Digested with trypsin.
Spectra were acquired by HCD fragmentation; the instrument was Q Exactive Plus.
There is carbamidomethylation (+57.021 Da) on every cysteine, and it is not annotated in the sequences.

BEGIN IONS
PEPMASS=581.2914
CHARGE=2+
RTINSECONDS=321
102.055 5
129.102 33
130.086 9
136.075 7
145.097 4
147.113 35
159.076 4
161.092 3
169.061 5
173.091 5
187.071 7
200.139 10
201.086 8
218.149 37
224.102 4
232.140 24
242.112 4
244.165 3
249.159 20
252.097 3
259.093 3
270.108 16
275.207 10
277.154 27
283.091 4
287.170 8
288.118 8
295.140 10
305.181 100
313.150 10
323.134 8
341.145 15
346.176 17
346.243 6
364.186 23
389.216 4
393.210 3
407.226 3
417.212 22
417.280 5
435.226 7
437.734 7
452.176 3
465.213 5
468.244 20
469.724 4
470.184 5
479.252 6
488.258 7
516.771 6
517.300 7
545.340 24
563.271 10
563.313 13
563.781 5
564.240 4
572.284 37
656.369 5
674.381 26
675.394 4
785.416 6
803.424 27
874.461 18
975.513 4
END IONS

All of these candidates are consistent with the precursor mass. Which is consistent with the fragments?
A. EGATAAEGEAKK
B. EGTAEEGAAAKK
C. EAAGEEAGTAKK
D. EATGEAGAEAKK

Best fit: B
Matching the b and y ions to the spectrum gives 8 for A, 14 for B, 5 for C and 7 for D.

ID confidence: 99%
Matched peaks: precursor-H2O(2+) = 572.284 | y1 = 147.113 | y1-H2O = 129.102 | y8 = 803.424 | y7 = 674.381 | y6 = 545.340 | y9 = 874.461 | b3-H2O = 270.108 | b4-H2O = 341.145 | y2 = 275.207 | y1-NH3 = 130.086 | b3 = 288.118 | b2 = 187.071 | y9(2+) = 437.734 | y10(2+) = 488.258 | y11(2+) = 516.771 | y8-H2O = 785.416 | y10-H2O(2+) = 479.252 | y3 = 346.243 | y4 = 417.280 | a1 = 102.055 | b5-H2O = 470.184 | b2-H2O = 169.061 | y7-H2O = 656.369 | a2 = 159.076 | y10 = 975.513 | y8-H2O(2+) = 393.210